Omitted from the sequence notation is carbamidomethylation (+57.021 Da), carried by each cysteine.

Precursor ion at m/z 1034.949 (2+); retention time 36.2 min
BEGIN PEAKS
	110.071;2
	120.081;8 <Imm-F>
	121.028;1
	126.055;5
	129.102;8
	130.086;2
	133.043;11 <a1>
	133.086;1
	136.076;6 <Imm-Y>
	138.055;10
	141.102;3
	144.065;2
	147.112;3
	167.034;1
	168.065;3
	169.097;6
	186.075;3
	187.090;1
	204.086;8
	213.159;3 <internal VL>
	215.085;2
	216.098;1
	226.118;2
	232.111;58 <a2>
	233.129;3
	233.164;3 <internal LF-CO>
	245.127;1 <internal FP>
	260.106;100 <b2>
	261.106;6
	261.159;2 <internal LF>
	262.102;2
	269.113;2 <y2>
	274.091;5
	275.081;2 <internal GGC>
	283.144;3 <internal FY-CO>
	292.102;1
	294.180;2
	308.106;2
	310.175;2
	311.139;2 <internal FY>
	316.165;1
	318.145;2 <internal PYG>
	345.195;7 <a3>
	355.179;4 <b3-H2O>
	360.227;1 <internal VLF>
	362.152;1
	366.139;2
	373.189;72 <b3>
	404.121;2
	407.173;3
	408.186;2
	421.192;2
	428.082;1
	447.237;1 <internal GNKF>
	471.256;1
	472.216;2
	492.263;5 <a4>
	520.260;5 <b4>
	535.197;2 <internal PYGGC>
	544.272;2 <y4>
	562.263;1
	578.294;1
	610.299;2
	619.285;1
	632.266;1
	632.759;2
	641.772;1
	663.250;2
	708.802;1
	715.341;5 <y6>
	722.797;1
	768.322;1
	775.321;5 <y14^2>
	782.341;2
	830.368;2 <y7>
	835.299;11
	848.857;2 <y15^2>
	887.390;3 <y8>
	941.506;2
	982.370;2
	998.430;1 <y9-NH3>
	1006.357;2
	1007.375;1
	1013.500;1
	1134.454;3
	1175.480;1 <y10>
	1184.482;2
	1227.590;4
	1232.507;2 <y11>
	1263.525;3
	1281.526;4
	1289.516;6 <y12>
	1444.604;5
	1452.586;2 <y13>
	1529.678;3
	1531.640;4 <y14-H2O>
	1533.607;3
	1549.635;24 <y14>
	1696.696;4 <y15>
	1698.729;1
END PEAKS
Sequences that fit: {"CVLFPYGGCQGN[+0.9840]GNKFYS": "99%"}
Mods: deamidation on N12
Elemental formula: C92H129N23O28S2
Calculated monoisotopic mass: 2067.8819 Da
Protein: Protein AMBP (AMBP, P02760)
Residues whose order the peaks leave open: C1-V2, C9-Q10, G13-N14, K15-F16, Y17-S18

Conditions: The sample derives from Homo sapiens. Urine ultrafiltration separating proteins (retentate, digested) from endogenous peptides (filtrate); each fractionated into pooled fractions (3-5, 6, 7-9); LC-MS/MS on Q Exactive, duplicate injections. The sample: material: urine; clinical group: healthy; extract: protein fraction (ultrafiltration retentate, digested); fraction: fraction 3-5; method: LC-MS/MS, Q Exactive. Note that fragmentation was by HCD.